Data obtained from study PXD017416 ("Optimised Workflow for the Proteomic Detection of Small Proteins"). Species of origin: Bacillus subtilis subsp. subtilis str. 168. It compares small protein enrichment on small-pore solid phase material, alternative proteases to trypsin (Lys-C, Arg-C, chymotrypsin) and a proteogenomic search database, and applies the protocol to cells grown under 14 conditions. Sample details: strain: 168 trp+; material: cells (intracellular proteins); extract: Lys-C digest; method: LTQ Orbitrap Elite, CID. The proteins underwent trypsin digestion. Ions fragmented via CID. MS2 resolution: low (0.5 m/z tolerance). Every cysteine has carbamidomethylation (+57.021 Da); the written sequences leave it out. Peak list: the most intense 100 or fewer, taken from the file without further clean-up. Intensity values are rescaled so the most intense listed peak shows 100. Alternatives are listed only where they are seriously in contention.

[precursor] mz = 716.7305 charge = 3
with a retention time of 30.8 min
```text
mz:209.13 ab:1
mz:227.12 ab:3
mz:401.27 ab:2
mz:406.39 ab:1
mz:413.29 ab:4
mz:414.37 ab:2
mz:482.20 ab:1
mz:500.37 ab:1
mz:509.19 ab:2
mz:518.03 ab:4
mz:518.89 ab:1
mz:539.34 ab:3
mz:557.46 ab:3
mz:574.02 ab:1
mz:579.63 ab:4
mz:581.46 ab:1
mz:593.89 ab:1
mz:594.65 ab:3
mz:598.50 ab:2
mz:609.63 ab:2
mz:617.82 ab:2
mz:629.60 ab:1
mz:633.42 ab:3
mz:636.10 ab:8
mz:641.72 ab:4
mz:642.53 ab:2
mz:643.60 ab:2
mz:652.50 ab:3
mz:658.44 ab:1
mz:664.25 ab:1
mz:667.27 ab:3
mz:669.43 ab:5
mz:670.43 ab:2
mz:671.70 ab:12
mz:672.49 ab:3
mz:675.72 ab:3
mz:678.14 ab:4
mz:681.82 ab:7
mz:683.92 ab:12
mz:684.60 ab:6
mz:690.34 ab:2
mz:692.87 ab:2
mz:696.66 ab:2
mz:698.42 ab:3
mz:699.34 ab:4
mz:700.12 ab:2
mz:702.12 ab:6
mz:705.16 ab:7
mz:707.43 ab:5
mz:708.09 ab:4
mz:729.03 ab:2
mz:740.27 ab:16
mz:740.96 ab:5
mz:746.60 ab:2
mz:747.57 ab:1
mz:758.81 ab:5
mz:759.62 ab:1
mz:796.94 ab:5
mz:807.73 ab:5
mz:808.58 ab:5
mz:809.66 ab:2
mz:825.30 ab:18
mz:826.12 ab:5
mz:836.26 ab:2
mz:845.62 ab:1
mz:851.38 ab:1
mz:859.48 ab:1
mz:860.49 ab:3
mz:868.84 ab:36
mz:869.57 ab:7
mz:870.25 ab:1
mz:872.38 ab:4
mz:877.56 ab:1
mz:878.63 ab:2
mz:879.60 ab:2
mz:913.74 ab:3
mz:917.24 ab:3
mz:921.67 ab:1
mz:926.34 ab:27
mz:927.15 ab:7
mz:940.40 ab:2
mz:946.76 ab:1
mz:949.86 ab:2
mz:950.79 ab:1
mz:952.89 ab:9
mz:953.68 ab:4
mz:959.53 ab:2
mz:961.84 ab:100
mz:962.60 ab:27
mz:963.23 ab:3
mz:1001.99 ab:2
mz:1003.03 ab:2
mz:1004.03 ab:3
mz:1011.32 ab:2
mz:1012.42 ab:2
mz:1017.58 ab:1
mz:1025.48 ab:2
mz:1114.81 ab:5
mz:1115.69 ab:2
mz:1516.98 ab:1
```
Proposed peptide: [Delta:H(2)C(2)]-VTADSGIHARPATVLVQTASK
Estimated confidence: 85%
Calculated mass: 2147.1699 Da
Matched intensity: 49%
Cleavages seen: 10 of 20
Taxon: Bacillus subtilis
Observed mass: 2147.170 Da
Order not fixed by the main ion series: V1-T2, G6-I7, P11-V14, V16-K21
Peaks accounted for: 633.42 [y6] | 746.60 [y7] | 636.10 [y12^2] | 671.70 [y13^2] | 740.27 [y14^2] | 825.30 [y16^2] | 868.84 [y17^2] | 926.34 [y18^2] | 961.84 [y19^2] | 227.12 [b2] | 413.29 [b4] | 878.63 [b9] | 518.03 [b10^2] | 702.12 [b14^2] | 952.89 [y19-H2O^2 or y19-NH3^2] | 747.57 [y7 iso1]